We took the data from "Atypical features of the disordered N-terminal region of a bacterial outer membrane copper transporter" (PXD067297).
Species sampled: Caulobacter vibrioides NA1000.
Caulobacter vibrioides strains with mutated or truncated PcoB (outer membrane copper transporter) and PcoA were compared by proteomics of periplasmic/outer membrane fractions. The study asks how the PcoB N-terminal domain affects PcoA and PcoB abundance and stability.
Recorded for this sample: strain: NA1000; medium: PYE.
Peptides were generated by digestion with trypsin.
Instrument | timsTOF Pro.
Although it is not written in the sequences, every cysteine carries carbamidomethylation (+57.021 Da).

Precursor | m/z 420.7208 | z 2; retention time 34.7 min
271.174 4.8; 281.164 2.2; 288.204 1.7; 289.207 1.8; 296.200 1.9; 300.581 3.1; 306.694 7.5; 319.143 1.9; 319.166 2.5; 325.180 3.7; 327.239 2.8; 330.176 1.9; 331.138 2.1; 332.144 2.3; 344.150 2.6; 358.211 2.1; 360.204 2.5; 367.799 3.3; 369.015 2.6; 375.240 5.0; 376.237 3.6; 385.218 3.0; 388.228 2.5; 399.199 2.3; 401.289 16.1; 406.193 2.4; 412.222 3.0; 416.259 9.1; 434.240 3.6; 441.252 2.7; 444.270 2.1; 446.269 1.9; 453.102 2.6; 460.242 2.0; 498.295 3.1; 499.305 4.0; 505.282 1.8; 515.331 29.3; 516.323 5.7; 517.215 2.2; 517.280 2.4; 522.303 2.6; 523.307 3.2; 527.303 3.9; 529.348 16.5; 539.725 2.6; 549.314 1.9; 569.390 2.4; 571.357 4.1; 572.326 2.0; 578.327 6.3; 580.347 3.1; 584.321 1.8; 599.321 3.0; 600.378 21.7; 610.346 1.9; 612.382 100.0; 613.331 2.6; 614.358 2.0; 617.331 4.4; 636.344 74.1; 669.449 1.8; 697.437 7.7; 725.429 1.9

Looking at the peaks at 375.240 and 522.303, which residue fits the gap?
Subtraction gives 147.063, which matches the residue mass of phenylalanine (F) (147.068).

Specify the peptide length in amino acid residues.
The peptide has 8 residues.

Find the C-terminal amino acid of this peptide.
Residue: arginine (R).

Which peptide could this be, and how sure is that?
{"GFGGFSIR": "high"}

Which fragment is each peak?
288.20 [y2]; 375.24 [y3]; 522.30 [y4]; 636.34 [y6]; 319.14 [b4]; 271.17 [y2-NH3]; 358.21 [y3-NH3]; 505.28 [y4-NH3]; 281.16 [y5-H2O++]

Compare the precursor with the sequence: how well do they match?
Calculated m/z 420.7218 implies an error of -2.3 ppm.

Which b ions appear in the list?
b4.

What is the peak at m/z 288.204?
The ion observed at m/z 288.204 is y2. It represents the last 2 residues (IR), charge 1+.

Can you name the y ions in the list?
y2, y3, y4 and y6.